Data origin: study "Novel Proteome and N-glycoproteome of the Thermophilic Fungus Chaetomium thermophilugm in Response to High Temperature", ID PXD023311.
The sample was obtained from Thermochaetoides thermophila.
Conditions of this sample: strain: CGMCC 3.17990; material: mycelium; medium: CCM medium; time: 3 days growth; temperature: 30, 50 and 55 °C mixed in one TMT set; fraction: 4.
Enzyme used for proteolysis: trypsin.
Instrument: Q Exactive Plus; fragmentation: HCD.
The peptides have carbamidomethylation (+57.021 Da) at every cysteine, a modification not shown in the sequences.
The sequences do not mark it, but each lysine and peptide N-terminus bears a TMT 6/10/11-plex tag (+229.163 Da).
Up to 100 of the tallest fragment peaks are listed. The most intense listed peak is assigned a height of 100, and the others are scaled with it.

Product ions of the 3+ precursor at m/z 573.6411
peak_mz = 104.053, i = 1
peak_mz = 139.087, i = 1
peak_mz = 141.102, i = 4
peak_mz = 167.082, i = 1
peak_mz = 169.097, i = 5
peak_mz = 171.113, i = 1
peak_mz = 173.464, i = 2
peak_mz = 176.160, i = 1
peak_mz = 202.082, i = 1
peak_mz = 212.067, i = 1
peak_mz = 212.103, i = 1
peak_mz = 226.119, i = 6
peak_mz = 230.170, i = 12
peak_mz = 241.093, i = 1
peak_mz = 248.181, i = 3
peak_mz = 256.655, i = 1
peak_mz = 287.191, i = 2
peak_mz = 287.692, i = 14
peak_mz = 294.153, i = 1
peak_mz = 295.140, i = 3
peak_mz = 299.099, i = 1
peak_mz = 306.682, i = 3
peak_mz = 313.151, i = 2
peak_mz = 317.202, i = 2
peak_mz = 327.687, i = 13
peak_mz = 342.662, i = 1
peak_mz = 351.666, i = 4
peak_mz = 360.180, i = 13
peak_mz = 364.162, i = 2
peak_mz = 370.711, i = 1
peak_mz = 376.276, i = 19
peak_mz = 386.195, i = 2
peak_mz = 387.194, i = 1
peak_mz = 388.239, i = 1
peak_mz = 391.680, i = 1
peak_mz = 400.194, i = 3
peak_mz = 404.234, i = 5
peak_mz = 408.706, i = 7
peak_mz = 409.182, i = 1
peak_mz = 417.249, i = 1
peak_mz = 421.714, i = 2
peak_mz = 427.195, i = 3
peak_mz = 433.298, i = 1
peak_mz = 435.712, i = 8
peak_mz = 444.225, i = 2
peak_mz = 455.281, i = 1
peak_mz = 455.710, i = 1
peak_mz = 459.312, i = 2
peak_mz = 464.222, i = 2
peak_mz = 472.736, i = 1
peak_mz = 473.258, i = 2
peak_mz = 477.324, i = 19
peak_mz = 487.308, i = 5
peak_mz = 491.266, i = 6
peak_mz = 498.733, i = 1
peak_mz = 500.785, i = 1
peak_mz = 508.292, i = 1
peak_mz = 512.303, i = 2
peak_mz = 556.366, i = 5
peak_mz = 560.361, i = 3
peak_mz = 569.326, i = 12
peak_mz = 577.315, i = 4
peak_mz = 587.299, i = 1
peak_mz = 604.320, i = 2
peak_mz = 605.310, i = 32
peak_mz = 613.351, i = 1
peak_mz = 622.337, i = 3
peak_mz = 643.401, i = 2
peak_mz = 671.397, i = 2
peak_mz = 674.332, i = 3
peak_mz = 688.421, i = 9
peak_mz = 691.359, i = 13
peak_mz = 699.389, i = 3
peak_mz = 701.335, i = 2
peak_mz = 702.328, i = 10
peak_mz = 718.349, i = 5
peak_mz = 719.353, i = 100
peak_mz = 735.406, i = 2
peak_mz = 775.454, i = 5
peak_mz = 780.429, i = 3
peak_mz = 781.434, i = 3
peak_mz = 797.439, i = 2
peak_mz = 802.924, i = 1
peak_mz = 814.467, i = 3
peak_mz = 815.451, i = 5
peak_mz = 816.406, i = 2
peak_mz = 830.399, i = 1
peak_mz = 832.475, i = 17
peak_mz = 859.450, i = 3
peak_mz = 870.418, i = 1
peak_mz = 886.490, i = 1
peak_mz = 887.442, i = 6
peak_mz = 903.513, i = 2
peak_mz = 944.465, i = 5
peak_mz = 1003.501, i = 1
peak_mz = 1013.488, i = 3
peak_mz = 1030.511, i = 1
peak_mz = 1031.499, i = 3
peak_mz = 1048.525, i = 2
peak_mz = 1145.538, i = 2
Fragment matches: 376.276: y1, 477.324: y2, 287.692: y3^2+, 688.421: y4, 775.454: y5, 832.475: y6, 903.513: y7, 500.785: y8^2+, 317.202: b1, 404.234: b2, 491.266: b3, 605.310: b4, 719.353: b5, 816.406: b6, 887.442: b7, 944.465: b8, 1031.499: b9, 1145.538: b10, 459.312: y2-H2O, 556.366: y3-H2O, 671.397: y4-NH3, 814.467: y6-H2O, 815.451: y6-NH3, 886.490: y7-NH3, 473.258: b3-H2O, 587.299: b4-H2O, 702.328: b5-NH3, 870.418: b7-NH3, 1013.488: b9-H2O, 577.315: a4, 691.359: a5, 859.450: a7, 1003.501: a9, 141.102: internal-PA-CO, 169.097: internal-PA, 202.082: internal-SN, 212.103: internal-NP, 226.119: internal-PAG, 295.140: internal-NPT-H2O, 313.151: internal-NPT, 427.195: internal-PAGSN, 230.170: tag ion
Leading candidate: SSSNNPAGSNPTK (prob. 0.99)
Mass error: +0.8 ppm
Backbone bonds with an ion: 12 of 12
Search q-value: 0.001
Protein match: Uncharacterized protein (CTHT_0070440, G0SHL3)
Location: 395-407
Organism: Chaetomium thermophilum